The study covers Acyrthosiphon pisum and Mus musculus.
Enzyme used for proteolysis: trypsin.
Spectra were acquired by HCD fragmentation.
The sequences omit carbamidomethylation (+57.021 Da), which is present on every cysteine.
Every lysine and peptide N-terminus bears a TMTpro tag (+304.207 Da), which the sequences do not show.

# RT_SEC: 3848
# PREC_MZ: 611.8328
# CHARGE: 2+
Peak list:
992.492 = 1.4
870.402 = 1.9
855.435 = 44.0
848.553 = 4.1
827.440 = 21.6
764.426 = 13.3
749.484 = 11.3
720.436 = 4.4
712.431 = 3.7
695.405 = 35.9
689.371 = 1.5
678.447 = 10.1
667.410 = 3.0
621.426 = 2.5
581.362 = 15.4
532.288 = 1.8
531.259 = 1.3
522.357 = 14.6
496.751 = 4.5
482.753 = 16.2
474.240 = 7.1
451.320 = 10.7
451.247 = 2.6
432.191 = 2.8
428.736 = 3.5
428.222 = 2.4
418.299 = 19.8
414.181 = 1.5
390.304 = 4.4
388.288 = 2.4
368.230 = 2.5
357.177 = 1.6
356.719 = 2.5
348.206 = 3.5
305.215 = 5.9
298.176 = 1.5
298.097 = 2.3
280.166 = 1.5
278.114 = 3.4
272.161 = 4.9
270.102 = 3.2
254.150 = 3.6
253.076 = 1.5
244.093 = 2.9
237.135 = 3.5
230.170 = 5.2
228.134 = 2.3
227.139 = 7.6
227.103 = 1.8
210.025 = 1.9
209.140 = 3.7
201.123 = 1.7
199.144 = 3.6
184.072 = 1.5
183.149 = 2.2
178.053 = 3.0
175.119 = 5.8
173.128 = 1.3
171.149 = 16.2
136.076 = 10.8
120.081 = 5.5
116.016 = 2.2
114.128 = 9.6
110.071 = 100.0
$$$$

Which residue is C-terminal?
Leucine or isoleucine (L/I).

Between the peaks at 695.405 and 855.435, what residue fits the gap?
Measured gap 160.030 versus residue mass 160.031: a match to cysteine (C) with carbamidomethylation.

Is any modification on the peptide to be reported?
Nope.

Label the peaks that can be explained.
368.230 = y3; 418.299 = b1; 581.362 = b2; 695.405 = b3; 855.435 = b4; 992.492 = b5; 496.751 = b5²⁺; 390.304 = a1; 667.410 = a3; 827.440 = a4; 209.140 = internal HV-CO; 237.135 = internal HV; 270.102 = internal CH-CO; 278.114 = internal YN; 298.097 = internal CH; 110.071 = immonium H; 136.076 = immonium Y; 305.215 = cleaved tag

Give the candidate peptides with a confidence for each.
1. IYNCHVL (very likely, 85%)

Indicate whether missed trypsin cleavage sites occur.
No.

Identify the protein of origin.
Deaminated glutathione amidase (Nit1, Q8VDK1, Mus musculus), residues 138 to 144.

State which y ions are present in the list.
y3.

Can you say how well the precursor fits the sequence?
The calculated m/z equals 611.8323; accordingly, the error equals +0.8 ppm.